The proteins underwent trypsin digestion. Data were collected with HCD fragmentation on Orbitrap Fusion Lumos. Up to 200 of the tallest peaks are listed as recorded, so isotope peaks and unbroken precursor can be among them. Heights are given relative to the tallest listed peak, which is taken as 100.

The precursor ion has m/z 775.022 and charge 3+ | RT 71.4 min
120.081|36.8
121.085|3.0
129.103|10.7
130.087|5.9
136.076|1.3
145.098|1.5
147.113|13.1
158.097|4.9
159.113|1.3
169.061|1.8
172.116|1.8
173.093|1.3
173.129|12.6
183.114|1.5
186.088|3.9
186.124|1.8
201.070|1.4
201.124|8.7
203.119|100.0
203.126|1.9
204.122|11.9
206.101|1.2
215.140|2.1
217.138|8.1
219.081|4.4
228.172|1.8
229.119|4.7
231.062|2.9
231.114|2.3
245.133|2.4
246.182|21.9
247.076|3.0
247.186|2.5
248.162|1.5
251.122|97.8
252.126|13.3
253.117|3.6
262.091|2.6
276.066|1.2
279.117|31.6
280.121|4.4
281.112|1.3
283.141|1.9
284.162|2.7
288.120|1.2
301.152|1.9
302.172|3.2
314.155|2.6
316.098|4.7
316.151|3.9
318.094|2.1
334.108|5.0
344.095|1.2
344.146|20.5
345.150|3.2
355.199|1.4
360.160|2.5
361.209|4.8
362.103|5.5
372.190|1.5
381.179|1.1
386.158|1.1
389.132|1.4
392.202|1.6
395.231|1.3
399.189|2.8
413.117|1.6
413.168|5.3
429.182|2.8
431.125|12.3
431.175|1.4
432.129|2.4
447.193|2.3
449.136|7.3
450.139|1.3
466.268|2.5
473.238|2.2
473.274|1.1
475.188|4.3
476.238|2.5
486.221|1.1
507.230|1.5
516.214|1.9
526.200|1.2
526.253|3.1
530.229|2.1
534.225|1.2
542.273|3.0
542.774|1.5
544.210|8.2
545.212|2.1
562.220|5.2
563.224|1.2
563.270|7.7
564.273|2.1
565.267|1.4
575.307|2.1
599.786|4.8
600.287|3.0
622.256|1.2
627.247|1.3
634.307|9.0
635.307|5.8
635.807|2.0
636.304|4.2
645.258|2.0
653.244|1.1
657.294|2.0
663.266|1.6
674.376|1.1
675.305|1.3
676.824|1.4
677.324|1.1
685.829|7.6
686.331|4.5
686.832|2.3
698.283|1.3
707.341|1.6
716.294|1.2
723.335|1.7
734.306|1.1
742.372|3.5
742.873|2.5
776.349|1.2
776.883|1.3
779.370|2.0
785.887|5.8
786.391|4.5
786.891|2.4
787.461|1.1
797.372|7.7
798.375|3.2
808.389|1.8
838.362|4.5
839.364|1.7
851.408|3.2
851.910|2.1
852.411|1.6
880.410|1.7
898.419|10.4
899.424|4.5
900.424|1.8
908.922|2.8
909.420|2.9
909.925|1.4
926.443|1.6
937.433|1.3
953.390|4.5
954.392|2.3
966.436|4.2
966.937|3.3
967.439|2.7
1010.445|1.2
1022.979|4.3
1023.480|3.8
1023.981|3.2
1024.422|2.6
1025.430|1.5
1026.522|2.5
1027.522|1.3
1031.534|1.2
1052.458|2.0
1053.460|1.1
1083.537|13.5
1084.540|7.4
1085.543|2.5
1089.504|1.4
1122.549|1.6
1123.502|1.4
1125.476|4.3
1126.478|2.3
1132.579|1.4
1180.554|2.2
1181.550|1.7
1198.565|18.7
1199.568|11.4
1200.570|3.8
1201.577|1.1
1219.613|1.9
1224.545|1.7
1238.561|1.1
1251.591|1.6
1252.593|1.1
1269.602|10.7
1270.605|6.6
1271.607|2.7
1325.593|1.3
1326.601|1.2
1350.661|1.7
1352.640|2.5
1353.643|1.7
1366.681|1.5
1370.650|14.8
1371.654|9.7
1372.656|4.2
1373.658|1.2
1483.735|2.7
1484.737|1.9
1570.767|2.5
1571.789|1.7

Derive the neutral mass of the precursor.
2322.044 Da, which is the difference m/z − 1.00728 multiplied by 3.

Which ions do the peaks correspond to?
a2+ (251.122) | immonium F (120.081) | b2+ (279.117) | y2+ (246.182) | int. LDD (344.146) | y11+ (1198.565) | y13+ (1370.650) | y10+ (1083.537) | a2+ iso1 (252.126) | y1+ (147.113) | int. SI-CO (173.129) | y11+ iso1 (1199.568) | y1-H2O+ (129.103) | y12+ (1269.602) | y8+ (898.419) | y13+ iso1 (1371.654) | y6+ (634.307) | int. SI (201.124) | int. ML-CO (217.138) | y7+ (797.372) | y5+ (563.270) | y13++ (685.829) | y10+ iso1 (1084.540) | int. DDMS (449.136) | y12+ iso1 (1270.605) | y1-NH3+ (130.087) | y15++ (785.887) | y6+ iso1 (635.307) | int. DDM (362.103) | int. DMS (334.108) | y3+ (361.209) | y11++ (599.786) | int. DMS-H2O (316.098) | int. LD (229.119) | y15++ iso1 (786.391) | y13++ iso1 (686.331) | y8+ iso1 (899.424) | int. MS (219.081) | b2+ iso1 (280.121) | y19++ (1022.979) | int. MLDD (475.188) | y18++ (966.436) | y13+ iso2 (1372.656) | y19++ iso1 (1023.480) | y11+ iso2 (1200.570) | y14++ (742.372) | y18++ iso1 (966.937) | int. SIT (302.172) | int. LDD iso1 (345.150) | y7+ iso1 (798.375) | y19++ iso2 (1023.981) | y16++ (851.408) | y11++ iso1 (600.287) | int. DM (247.076) | y10++ (542.273) | immonium F iso1 (121.085) | y17++ iso1 (909.420) | int. DD (231.062) | y7++ (399.189) | y17++ (908.922) | y18++ iso2 (967.439) | y12+ iso2 (1271.607) | y14+ (1483.735) | int. SIT-H2O (284.162) | y2+ iso1 (247.186) | y15+ (1570.767) | y4+ (476.238) | y13-H2O+ (1352.640) | y9+ (1026.522) | int. MLD (360.160) | y10+ iso2 (1085.543) | y14++ iso1 (742.873) | y15++ iso2 (786.891) | int. ML (245.133) | int. DMSI (447.193) | y13++ iso2 (686.832) | y11-H2O+ (1180.554) | y16++ iso1 (851.910) | int. IT (215.140) | int. SDD (318.094) | y5+ iso1 (564.273) | int. N[Deamidated]GK (301.152) | y14+ iso1 (1484.737) | y8+ iso2 (900.424) | y2-H2O+ (228.172) | int. GK (186.124) | y11-H2O+ iso1 (1181.550) | y13-H2O+ iso1 (1353.643) | y8-H2O+ (880.410) | b3+ (392.202) | y16++ iso2 (852.411) | y12-H2O+ (1251.591) | b4+ (507.230) | int. AN[Deamidated]GK (372.190) | int. SI-H2O (183.114) | y10++ iso1 (542.774) | int. TA-CO (145.098) | int. MS-H2O (201.070) | y13-H2O++ (676.824) | y17++ iso2 (909.925) | int. ASDD (389.132) | y9+ iso1 (1027.522) | y15-H2O++ (776.883) | int. DDMS iso1 (450.139) | int. TA (173.093) | immonium Y (136.076) | b5+ (622.256) | y13+ iso3 (1373.658) | int. TAN[Deamidated] (288.120) | y12-H2O+ iso1 (1252.593) | y11+ iso3 (1201.577) | y13-H2O++ iso1 (677.324)

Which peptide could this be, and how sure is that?
FMLDDMSITAN[Deamidated]GKTYASDDVK 99%

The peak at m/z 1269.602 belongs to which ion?
mz=1269.602; ion=y12+; description=the last 12 residues (ANGKTYASDDVK), charge 1+

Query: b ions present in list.
b2, b3, b4 and b5.

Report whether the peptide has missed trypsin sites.
Number missed: 1, directly after K13.

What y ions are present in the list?
y1, y2, y3, y4, y5, y6, y7, y8, y9, y10, y11, y12, y13, y14, y15, y16, y17, y18 and y19.